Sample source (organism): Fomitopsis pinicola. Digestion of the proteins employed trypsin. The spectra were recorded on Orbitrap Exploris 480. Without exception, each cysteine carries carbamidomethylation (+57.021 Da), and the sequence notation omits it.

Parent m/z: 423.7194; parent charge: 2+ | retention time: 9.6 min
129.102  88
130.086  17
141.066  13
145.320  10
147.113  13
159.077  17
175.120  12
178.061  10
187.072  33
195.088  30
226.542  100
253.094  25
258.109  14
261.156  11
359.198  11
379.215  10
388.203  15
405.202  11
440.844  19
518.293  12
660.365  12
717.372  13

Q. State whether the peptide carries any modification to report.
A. No.

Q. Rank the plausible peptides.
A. ADAAKENK, 0.99

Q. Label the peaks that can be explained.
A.
  129.102 y1-H2O
  187.072 b2
  159.077 a2
  130.086 y1-NH3
  388.203 y7^2
  258.109 b3
  147.113 y1
  518.293 y4
  660.365 y6
  261.156 y2

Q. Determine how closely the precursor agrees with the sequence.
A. The error is -0.1 ppm, given a calculated m/z of 423.7194.